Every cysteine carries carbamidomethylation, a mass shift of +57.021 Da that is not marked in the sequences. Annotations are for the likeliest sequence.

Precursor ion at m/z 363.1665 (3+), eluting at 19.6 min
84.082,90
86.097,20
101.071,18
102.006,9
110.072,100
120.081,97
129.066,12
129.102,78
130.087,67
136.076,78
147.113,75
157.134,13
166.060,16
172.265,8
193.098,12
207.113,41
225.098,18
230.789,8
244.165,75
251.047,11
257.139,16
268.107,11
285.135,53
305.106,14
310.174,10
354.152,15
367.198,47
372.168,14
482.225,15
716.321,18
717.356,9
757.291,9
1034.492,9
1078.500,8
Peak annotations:
| m/z | ion |
|---|---|
| 147.113 | y1 +K |
| 310.174 | y2 +Y |
| 367.198 | y3 +G |
| 482.225 | y4 +D |
| 716.321 | y6 +SF |
| 285.135 | y7³⁺ +H |
| 372.168 | b3 +SFH |
| 129.102 | y1-H2O |
| 130.087 | y1-NH3 |
| 354.152 | b3-H2O |
| 207.113 | a2 |
| 225.098 | int(HS) |
| 84.082 | Imm-K-NH3 |
| 110.072 | Imm-H |
| 120.081 | Imm-F |
| 136.076 | Imm-Y |
Best match: SFHSFDGYK - very strong
Molecular formula: C51H66N12O15
Intensity explained: 74%
Backbone bonds with an ion: 6 of 8
Species: Sordaria macrospora
Order not shown by the fragments: S1-F2, S4-F5

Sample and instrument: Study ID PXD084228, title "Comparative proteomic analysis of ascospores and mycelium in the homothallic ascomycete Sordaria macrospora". Sample from Sordaria macrospora. The sample: genotype: wild type; medium: SWG medium. Peptides were produced with trypsin as the protease. Tandem mass spectra were obtained on Q Exactive HF by means of HCD fragmentation.